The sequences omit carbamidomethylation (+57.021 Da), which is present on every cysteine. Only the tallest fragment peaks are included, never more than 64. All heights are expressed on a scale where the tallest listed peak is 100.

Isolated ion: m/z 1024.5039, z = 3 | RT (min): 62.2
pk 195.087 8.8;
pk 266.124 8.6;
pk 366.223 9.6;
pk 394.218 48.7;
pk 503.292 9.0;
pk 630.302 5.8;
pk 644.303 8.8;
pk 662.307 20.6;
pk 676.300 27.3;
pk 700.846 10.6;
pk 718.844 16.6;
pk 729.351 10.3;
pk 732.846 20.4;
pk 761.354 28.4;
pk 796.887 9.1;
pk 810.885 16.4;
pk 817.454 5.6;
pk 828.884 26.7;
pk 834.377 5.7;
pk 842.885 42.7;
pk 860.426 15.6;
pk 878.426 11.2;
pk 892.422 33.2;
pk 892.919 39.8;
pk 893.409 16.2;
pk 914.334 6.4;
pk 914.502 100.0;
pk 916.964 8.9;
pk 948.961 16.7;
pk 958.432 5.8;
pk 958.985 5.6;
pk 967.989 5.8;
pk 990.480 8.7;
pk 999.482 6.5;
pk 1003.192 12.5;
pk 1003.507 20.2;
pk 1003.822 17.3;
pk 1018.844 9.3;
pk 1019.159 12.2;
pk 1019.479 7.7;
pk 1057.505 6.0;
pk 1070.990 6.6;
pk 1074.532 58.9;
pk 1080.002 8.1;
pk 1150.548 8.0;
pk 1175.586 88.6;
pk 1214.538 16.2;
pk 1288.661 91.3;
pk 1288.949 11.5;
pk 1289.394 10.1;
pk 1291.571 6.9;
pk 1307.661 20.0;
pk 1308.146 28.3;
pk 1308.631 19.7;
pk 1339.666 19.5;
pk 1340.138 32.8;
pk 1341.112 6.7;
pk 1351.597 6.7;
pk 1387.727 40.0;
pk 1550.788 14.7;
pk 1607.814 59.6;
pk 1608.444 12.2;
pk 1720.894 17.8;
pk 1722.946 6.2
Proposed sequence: KAGHPFM[Oxidation]WNEHLGYVLTCPSNLGTGLR - fairly high, 90%
Formula: C137H207N39O38S2; Monoisotopic mass: 3070.4906 Da; Mass error: -0.2 ppm; Bond coverage: 12 of 26; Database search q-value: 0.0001; Source protein: Creatine kinase M-type (Ckm, P07310); Location: 266-292; Protein's organism: Mus musculus; Stretches of unproven order: K1-H4, P5-E10, S20-L22, G23-R27
Annotated peaks:
- 503.29: y5
- 817.45: y8
- 914.50: y9
- 1074.53: y10
- 1175.59: y11
- 1288.66: y12
- 1387.73: y13
- 1550.79: y14
- 1607.81: y15
- 1720.89: y16
- 394.22: b4
- 1214.54: b10
- 1351.60: b11
- 676.30: b11^2
- 732.85: b12^2
- 761.35: b13^2
- 842.89: b14^2
- 892.42: b15^2
- 948.96: b16^2
- 999.48: b17^2
- 1057.51: y10-17
- 834.38: b14-17^2
- 990.48: b17-18^2
- 1070.99: b18-17^2
- 366.22: a4
- 195.09: int. GH
- 266.12: int. AGH
- 892.92: b15^2 M+1

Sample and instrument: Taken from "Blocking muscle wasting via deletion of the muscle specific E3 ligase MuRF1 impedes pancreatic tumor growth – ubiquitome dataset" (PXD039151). Species of origin: Mus musculus. The study asks whether the muscle-specific E3 ubiquitin ligase MuRF1 is required for muscle wasting caused by pancreatic cancer. Wild-type and MuRF1 knockout mice received orthotopic KPC pancreatic tumor cells or saline (sham), and tibialis anterior muscles were collected over tumor progression. This dataset covers the ubiquitinome, measured on pooled muscle samples per group. Experimental condition: material: tibialis anterior muscle (pooled); extract: diGly (K-ε-GG) ubiquitin remnant peptide enrichment. The proteins had been digested by trypsin. MS instrument: Orbitrap Fusion Lumos | fragmentation: HCD.